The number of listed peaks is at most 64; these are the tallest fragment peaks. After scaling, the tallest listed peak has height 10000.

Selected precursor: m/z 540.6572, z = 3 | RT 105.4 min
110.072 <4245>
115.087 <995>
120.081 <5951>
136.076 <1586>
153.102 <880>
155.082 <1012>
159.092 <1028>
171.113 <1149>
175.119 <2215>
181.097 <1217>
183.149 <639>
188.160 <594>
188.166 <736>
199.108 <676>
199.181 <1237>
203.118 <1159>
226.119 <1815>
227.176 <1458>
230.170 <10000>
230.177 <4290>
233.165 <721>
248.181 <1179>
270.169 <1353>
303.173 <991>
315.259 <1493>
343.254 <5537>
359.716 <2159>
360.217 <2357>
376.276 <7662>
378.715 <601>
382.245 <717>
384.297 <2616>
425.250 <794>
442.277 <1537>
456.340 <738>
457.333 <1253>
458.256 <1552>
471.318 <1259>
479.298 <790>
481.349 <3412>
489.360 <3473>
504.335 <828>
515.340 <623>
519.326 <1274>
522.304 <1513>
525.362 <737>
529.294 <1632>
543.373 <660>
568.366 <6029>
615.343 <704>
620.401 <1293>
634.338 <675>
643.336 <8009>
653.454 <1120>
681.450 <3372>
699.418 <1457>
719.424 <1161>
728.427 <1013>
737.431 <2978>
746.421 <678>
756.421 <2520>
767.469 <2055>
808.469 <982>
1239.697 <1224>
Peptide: (tmt)-LPQLMAPTPPGLR
Probability: 0.99
Mods: a TMT 6/10/11-plex tag on the N-terminus; Chemical formula: C71[13C]4H127N18[15N]O18S; Calculated mass: 1618.9432 Da; Precursor error: +4.1 ppm; Backbone bonds with an ion: 8 of 12; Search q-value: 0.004; Taxon: Homo sapiens; Order not shown by the fragments: P2-Q3, P7-T8, P10-L12
Assigned peaks: 175.119 (y(1)), 230.170 (tag ion), 270.169 (y(5)(2+)), 315.259 (a(1)), 343.254 (b(1)), 360.217 (y(7)-H2O(2+)), 425.250 (y(4)-NH3), 442.277 (y(4)), 522.304 (y(5)-NH3), 568.366 (b(3)), 653.454 (a(4)), 681.450 (b(4)), 719.424 (y(7)-H2O), 737.431 (y(7)), 808.469 (y(8))

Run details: Taxon: Homo sapiens. The sample: run type: fraction series; material: cells; fraction: 8. Enzyme used for proteolysis: trypsin. The measurements used Q Exactive HF as the mass spectrometer and HCD for fragmentation.